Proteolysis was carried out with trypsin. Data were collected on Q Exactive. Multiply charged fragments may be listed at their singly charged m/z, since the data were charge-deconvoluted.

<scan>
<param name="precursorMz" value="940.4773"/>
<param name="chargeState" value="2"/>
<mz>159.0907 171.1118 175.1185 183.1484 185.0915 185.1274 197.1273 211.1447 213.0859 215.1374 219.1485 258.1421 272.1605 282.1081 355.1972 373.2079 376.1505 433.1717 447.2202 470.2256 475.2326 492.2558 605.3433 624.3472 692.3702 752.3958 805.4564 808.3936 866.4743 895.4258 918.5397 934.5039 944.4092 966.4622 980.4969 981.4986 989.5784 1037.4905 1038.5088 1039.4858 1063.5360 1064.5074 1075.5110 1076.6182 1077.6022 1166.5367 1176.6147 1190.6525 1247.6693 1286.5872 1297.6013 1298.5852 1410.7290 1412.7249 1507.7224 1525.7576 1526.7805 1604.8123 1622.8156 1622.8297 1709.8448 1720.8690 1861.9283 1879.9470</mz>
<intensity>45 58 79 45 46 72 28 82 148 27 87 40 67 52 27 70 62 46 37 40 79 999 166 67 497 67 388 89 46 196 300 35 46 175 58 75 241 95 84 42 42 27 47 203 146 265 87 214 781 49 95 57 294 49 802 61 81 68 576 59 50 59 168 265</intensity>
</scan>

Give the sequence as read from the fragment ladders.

With m/z 940.4773 and charge 2+, the precursor has a neutral mass of 1878.940 Da.

Take water plus a proton (19.018) as the start and read the y series from the C-terminus:
y1 175.1185: +156.1007 = R
y ion 492.2558: +317.1373 = a gap consistent with M + W
y ion 605.3433: +113.0875 = L/I
y ion 692.3702: +87.0269 = S
y ion 805.4564: +113.0862 = L/I
y ion 918.5397: +113.0833 = L/I
y ion 989.5784: +71.0387 = A
y ion 1076.6182: +87.0398 = S
y ion 1190.6525: +114.0343 = N
y ion 1247.6693: +57.0168 = G
y ion 1410.7290: +163.0597 = Y
y ion 1525.7576: +115.0286 = D
y ion 1622.8156: +97.0580 = P
y ion 1709.8448: +87.0292 = S
End of the y ladder to MH+: 170.10 = a gap consistent with A + V, or G + L/I

b ions: N-terminus first, starting mass one proton (1.007):
b2 171.1118: +170.1045 = a gap consistent with A + V, or G + L/I
b3 258.1421: +87.0303 = S
b4 355.1972: +97.0551 = P
b5 470.2256: +115.0284 = D
b ion 1075.5110: +605.2854 = unidentified residues

So far the sequence reads (170.1045 Da)SPDYGNSALLSL(317.1373 Da)R, with masses in place of the unread parts. L = Leu or Ile.

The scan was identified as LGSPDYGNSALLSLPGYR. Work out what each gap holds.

170.1045: LG, 170.106 by calculation
317.1373: PGY, 317.138 by calculation
Whole peptide: calculated 1878.948 Da, measured 1878.940.

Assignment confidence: firm
Peak annotations: 171.1118 (b2+), 175.1185 (y1+), 183.1484 (internal-LP-CO), 185.0915 (internal-SP), 185.1274 (internal-AL), 211.1447 (internal-LP), 213.0859 (internal-PD), 258.1421 (b3+), 272.1605 (internal-SAL), 355.1972 (b4+), 376.1505 (internal-PDY), 433.1717 (internal-PDYG), 470.2256 (b5+), 475.2326 (y4-NH3+), 492.2558 (y4+), 605.3433 (y5+), 624.3472 (y12++), 692.3702 (y6+), 805.4564 (y7+), 918.5397 (y8+), 944.4092 (b10-H2O+), 989.5784 (y9+), 1075.5110 (b11+), 1076.6182 (y10+), 1190.6525 (y11+), 1247.6693 (y12+), 1410.7290 (y13+), 1525.7576 (y14+), 1604.8123 (y15-H2O+), 1622.8156 (y15+), 1709.8448 (y16+), 1879.9470 (precursor+)